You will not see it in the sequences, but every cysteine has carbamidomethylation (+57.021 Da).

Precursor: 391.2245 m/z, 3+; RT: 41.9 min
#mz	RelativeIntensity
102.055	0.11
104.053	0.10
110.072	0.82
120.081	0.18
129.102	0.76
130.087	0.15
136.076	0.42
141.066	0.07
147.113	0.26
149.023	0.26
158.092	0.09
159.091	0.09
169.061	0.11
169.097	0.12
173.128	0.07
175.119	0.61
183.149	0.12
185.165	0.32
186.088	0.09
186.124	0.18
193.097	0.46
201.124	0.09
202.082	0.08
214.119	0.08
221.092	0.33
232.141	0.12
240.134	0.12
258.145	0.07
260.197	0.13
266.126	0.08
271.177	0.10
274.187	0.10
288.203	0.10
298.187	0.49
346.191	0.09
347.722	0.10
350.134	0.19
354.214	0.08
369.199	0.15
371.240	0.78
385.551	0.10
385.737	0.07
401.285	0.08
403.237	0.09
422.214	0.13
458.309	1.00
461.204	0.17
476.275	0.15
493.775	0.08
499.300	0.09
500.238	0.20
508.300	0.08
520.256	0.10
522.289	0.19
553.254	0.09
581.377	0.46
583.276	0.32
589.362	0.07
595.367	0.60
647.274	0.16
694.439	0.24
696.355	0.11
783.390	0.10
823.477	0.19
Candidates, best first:
1. KGYEVHGIIR (confidence 99%)
Modified residues: none; Chemical formula: C53H86N16O14; Monoisotopic mass: 1170.6509 Da; Mass error: +0.6 ppm; Backbone bonds with an ion: 9 of 9; Protein: GDP-mannose 4,6 dehydratase (DPMN_070451, A0A9D3Z1B8); Location: 28-37; Neutral mass: 1170.652 Da; Order not shown by the fragments: none
Fragment ions: 102.06 is immonium E, 110.07 is immonium H, 136.08 is immonium Y, 158.09 is y1-NH3, 169.10 is b2-NH3, 175.12 is y1, 186.12 is b2, 193.10 is int GY-CO, 221.09 is int GY, 271.18 is y2-NH3, 288.20 is y2, 298.19 is y5++, 347.72 is y6++, 350.13 is int GYE, 385.55 is prec-NH3+++, 401.29 is y3, 403.24 is y7-H2O++, 458.31 is y4, 461.20 is b4-NH3, 493.78 is y8++, 522.29 is y9++, 595.37 is y5, 694.44 is y6, 823.48 is y7

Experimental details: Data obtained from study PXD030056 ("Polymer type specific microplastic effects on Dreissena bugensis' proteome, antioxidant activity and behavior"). Sample: Dreissena rostriformis bugensis. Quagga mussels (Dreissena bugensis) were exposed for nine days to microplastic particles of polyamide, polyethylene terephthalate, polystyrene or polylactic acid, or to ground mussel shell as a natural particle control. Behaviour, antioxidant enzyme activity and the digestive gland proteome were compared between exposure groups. Conditions of this sample: material: digestive gland. The digesting enzyme was trypsin. These spectra were measured on Q Exactive HF-X.